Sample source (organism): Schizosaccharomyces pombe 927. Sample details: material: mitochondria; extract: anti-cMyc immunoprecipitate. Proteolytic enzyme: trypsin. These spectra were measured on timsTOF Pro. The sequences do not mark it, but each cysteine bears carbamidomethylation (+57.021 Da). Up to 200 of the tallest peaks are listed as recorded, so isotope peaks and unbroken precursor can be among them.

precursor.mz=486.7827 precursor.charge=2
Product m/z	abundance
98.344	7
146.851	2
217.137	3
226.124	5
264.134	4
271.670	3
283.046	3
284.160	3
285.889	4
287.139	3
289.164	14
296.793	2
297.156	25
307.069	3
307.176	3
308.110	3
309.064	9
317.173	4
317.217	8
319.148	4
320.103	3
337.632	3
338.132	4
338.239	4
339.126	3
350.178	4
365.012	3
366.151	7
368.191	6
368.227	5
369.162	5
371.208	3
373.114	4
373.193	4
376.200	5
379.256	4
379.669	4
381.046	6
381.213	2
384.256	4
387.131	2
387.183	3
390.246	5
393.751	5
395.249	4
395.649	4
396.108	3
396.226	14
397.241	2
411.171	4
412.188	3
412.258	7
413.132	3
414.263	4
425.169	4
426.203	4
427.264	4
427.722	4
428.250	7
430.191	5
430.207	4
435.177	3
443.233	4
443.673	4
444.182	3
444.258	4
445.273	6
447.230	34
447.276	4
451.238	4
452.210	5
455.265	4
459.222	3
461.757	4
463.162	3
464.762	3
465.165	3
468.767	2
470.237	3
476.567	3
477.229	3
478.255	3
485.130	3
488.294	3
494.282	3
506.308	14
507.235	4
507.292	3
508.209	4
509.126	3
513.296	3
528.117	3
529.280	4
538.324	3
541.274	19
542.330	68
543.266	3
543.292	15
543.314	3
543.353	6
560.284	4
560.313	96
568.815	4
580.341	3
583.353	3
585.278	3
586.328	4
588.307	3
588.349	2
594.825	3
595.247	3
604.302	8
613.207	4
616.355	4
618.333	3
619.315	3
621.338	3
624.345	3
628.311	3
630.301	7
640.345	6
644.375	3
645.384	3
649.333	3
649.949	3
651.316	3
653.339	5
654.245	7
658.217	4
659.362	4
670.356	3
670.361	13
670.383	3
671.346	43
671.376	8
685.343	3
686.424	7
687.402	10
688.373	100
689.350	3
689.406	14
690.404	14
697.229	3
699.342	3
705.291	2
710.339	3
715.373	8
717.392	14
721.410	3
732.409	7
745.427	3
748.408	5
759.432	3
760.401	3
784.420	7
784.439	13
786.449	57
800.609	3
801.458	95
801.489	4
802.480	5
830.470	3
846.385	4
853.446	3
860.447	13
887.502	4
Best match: SVPFPQAVK 0.85; GILQLNSAR as its M+1 isotope 0.05
Modified residues: none
Elemental formula: C46H73N11O12
Precursor mass error: +7.0 ppm
Intensity explained: 14%
Taxon: Schizosaccharomyces pombe
Order not fixed by the main ion series: S1-V2, A7-K9
Labelled peaks (best match): 542.330 is y5 | 786.449 is y7 | 689.406 is y6 | 317.217 is y3 | 428.250 is y4-NH3 | 445.273 is y4 | 427.264 is y4-H2O | 271.670 is y5^2 | 710.339 is b7-NH3 | 284.160 is b3